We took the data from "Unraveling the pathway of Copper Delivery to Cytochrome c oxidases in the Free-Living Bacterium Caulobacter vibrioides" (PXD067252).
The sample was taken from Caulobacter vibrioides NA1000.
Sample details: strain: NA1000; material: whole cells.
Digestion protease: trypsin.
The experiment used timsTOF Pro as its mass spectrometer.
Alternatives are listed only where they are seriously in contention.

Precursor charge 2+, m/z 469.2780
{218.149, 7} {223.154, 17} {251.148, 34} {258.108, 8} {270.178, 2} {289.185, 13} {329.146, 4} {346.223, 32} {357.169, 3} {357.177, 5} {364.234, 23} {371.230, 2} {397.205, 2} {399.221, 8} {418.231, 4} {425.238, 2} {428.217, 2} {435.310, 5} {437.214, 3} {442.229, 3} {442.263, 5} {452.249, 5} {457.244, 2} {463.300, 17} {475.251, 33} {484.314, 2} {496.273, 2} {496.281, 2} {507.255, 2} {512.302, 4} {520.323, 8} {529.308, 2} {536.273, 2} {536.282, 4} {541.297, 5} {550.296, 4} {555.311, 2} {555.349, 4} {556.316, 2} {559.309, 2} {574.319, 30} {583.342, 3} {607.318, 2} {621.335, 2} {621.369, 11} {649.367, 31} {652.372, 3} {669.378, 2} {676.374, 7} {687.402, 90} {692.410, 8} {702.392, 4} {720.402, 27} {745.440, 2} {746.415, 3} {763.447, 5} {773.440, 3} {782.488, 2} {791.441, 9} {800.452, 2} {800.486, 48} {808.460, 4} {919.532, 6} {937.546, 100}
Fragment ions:
- precursor, 937.546
- y7, 687.402
- y8, 800.486
- b2, 251.148
- y5, 475.251
- b3-H2O, 346.223
- b6, 649.367
- y6, 574.319
- b7, 720.402
- b3, 364.234
- a2, 223.154
- b4, 463.300
- y3, 289.185
- a6, 621.369
- b8, 791.441
- a7, 692.410
- int. LVGE, 399.221
- b5, 520.323
- int. GEA, 258.108
- y2, 218.149
- a8, 763.447
- a4, 435.310
- int. VGEA, 357.177
- y4, 418.231
- int. GEAA, 329.146
- b7-H2O, 702.392
- y5-H2O, 457.244
Potential peptides:
* HLLVGEAAK	0.99
Elemental formula: C42H72N12O12
Error: +2.3 ppm
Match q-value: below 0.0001
Protein's organism: Caulobacter vibrioides
Measured neutral mass: 936.541 Da
Order taken from the database: none